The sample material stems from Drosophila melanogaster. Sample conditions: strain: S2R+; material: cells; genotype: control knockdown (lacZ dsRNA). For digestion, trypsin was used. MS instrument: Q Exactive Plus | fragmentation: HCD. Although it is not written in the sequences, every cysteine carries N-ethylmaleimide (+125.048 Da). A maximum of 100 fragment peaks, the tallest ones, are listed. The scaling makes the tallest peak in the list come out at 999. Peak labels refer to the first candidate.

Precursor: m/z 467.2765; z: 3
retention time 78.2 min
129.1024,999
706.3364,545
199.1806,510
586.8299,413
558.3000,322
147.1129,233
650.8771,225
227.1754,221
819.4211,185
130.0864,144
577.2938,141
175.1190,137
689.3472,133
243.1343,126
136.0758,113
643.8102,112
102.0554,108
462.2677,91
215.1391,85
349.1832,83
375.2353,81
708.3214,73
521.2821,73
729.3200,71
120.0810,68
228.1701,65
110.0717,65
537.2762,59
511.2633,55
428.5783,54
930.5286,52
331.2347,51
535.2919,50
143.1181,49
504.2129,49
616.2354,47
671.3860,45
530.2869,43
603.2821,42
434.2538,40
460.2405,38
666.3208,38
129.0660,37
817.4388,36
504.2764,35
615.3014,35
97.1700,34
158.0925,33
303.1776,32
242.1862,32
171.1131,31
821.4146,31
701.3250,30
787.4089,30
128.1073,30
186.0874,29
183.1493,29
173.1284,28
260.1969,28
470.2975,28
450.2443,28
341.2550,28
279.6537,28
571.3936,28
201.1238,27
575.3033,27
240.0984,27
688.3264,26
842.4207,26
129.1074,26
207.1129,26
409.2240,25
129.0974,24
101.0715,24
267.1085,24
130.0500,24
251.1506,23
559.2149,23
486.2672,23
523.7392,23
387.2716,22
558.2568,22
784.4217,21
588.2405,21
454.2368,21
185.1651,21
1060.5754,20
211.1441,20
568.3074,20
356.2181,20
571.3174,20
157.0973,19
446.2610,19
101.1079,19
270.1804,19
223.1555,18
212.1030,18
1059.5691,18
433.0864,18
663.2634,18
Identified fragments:
- 101.1079: K immonium
- 102.0554: E immonium
- 129.1024: y1-H2O
- 130.0864: y1-NH3
- 147.1129: y1
- 211.1441: b2-NH3
- 228.1701: b2
- 242.1862: y2-H2O
- 260.1969: y2
- 331.2347: y3
- 341.2550: b3
- 409.2240: y7 2+
- 434.2538: y11 3+
- 446.2610: y4
- 470.2975: b4
- 521.2821: y9-H2O 2+
- 530.2869: y9 2+
- 575.3033: y5
- 586.8299: y10 2+
- 650.8771: y11 2+
- 689.3472: y6
- 817.4388: y7
- 930.5286: y8
- 1059.5691: y9
- 1060.5754: y9 iso1
Proposed peptide: VKIEIKNEDALK
Confidence: 99%
Runners-up: none found
Modified residues: none
Chemical formula: C62H110N16O20
Theoretical neutral mass: 1398.8082 Da
Intensity explained: 38%
Order taken from the database: none
Looks chimeric with: ILEDLSSR (2+, m/z 466.76): y1 175.1190, b2 227.1754, y3 349.1832, b3 356.2181, y4 462.2677, y5 577.2938, y6 706.3364, y7 819.4211